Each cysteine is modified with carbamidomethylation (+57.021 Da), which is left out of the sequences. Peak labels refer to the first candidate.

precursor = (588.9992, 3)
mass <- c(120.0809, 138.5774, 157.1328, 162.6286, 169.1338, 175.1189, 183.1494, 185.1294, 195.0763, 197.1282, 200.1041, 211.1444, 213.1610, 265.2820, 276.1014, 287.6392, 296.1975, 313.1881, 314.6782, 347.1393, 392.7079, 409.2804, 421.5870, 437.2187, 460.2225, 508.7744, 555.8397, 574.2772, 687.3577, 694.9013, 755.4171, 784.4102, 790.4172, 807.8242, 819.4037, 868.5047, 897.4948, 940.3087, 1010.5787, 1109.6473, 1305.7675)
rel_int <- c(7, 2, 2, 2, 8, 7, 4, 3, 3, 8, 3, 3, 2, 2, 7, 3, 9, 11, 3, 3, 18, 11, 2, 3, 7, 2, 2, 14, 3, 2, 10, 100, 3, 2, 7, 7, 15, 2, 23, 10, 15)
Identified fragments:
175.1189	y1 +R
437.2187	y3 +FD
574.2772	y4 +H
287.6392	y4^2
687.3577	y5 +I
784.4102	y6 +P
392.7079	y6^2
897.4948	y7 +I
1010.5787	y8 +L
1109.6473	y9 +V
1305.7675	y11 +PV
185.1294	b2 +IA
313.1881	b3 +Q
460.2225	b4 +M(ox)
755.4171	b7 +PVV
868.5047	b8 +L
157.1328	a2
169.1338	internal PV-28
183.1494	internal IP-28
197.1282	internal PV
200.1041	internal AQ
211.1444	internal IP
213.1610	internal VL
276.1014	internal QM(ox)
296.1975	internal PVV
347.1393	internal AQM(ox)
409.2804	internal PVVL
120.0809	imm(F)
Suggested sequence: IAQM(ox)PVVLIPIHFDR
Confidence: 0.99
Calculated mass: 1763.9756 Da | Precursor mass error: +0.1 ppm | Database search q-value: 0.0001 | From protein: GMP synthase (glutamine-hydrolyzing) (LOC113499351, A0A7E5W4L0) | Location: 618-632 | Precursor neutral mass: 1763.976 Da | Order not fixed by the main ion series: I1-A2, P5-V6, F13-D14

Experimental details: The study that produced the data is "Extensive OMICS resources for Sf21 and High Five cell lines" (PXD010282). Organisms in this study: Spodoptera frugiperda and Trichoplusia ni. Conditions of this sample: strain: High Five; material: cells; extract: tryptic peptides, high pH reversed-phase prefractionated; method: MaxQuant Andromeda peak list, HCD FTMS. Enzymatic digestion was performed using trypsin. Fragments with a clear isotope pattern were recalculated as singly charged ions.